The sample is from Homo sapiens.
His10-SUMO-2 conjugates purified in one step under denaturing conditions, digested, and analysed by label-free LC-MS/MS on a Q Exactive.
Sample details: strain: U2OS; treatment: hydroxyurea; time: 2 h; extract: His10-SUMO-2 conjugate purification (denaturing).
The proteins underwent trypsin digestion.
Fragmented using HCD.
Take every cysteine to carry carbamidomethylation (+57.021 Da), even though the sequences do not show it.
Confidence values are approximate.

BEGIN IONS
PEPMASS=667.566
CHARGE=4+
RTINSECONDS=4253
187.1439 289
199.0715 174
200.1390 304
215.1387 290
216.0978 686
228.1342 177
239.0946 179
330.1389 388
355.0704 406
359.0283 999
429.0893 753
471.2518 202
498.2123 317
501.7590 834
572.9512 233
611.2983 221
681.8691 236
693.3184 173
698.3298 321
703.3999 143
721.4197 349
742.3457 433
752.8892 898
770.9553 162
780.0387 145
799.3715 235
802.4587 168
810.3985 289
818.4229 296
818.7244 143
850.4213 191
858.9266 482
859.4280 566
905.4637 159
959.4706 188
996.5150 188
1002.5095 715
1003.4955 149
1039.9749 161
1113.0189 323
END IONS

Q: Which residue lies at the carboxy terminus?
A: Arginine [R].

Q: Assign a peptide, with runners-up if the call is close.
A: TNNIFCSNPN[+0.9840]HRTPTLTSIYCR (confidence 0.99)

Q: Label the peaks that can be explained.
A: int TL-CO 187.1439, b2-NH3 199.0715, int NI-CO 200.1390, int TL 215.1387, b2 216.0978, int NI 228.1342, b3 330.1389, y3 498.2123, y14+++ 572.9512, y4 611.2983, y17+++ 693.3184, y5 698.3298, y18+++ 742.3457, y12++ 752.8892, y19+++ 780.0387, y6 799.3715, y13++ 810.3985, y14-NH3++ 850.4213, y14++ 858.9266, y14++ isotope 859.4280, y16++ 959.4706, y18++ 1113.0189

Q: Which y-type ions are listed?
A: y3, y4, y5, y6, y12, y13, y14, y16, y17, y18 and y19.